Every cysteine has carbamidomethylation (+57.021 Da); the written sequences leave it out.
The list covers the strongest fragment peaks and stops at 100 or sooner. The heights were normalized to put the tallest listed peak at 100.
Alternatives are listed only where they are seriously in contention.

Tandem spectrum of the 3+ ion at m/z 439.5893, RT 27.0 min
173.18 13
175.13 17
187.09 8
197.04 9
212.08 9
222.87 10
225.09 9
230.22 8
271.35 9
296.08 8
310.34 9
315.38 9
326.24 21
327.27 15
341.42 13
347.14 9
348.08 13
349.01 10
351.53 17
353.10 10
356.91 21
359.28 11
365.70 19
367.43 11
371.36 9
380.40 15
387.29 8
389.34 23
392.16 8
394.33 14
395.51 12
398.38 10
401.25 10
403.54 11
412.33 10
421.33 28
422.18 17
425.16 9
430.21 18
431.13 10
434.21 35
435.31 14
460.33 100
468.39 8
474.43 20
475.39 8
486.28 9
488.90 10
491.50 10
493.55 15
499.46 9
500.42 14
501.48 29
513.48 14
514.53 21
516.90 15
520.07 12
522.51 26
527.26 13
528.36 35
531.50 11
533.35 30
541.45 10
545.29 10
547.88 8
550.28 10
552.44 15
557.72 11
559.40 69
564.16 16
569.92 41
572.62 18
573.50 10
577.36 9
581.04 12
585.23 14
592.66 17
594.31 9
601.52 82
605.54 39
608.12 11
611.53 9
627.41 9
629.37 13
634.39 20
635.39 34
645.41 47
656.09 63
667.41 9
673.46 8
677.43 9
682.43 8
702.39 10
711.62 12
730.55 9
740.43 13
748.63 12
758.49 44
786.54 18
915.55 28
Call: TATKENIVATLR
Match confidence: confident
Modifications: none
Elemental formula: C56H101N17O19
Error: +0.1 ppm
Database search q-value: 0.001
Order not shown by the fragments: T1-A2, T10-L11
Assigned peaks: 173.18 b2; 175.13 y1; 389.34 y3; 460.33 y4; 522.51 y9^2; 559.40 y5; 645.41 b6; 758.49 b7; 786.54 y7; 915.55 y8

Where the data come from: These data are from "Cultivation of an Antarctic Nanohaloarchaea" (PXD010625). Sample details: run type: fraction series; organism: Candidatus Nanohaloarchaeum antarcticus with Halorubrum lacusprofundi (enrichment co-culture); material: cells (whole cell protein extract); extract: SDS-PAGE gel slice, in-gel trypsin digest; fraction: gel slice 175-315 kDa. For digestion, trypsin was used. Source instrument: Orbitrap Fusion Lumos. MS2 resolution: low (0.5 m/z tolerance).